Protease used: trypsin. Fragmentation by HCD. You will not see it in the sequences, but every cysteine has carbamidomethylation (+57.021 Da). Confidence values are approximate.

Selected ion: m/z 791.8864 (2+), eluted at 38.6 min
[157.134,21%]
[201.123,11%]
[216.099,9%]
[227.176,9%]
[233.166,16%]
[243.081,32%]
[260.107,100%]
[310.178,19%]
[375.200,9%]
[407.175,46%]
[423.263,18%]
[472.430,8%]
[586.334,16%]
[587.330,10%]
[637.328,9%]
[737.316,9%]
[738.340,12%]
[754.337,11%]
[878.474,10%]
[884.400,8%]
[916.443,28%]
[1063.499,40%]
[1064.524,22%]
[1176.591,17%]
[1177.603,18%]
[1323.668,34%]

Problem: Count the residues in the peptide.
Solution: Its length is 12 residues.

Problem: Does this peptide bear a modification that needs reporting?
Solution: No modification to report.

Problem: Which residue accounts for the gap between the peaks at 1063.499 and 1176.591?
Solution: The spacing of 113.092 matches leucine or isoleucine (L/I), whose residue mass is 113.084.

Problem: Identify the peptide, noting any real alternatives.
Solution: {"MQFLFNTDYIYK": "99%"}

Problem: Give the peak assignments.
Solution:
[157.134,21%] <?>
[201.123,11%] <?>
[216.099,9%] <internal NT>
[227.176,9%] <?>
[233.166,16%] <?>
[243.081,32%] <b2-NH3+>
[260.107,100%] <b2+>
[310.178,19%] <y2+>
[375.200,9%] <?>
[407.175,46%] <b3+>
[423.263,18%] <y3+>
[472.430,8%] <?>
[586.334,16%] <y4+>
[587.330,10%] <?>
[637.328,9%] <?>
[737.316,9%] <?>
[738.340,12%] <?>
[754.337,11%] <?>
[878.474,10%] <?>
[884.400,8%] <?>
[916.443,28%] <y7+>
[1063.499,40%] <y8+>
[1064.524,22%] <?>
[1176.591,17%] <y9+>
[1177.603,18%] <y9+ isotope>
[1323.668,34%] <y10+>

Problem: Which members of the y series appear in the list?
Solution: y2, y3, y4, y7, y8, y9 and y10.

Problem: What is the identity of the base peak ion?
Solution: For m/z 260.107, the assignment is b2+: the first 2 residues (MQ), charge 1+.

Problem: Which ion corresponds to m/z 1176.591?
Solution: m/z 1176.591 represents y9+, namely the last 9 residues (LFNTDYIYK), charge 1+.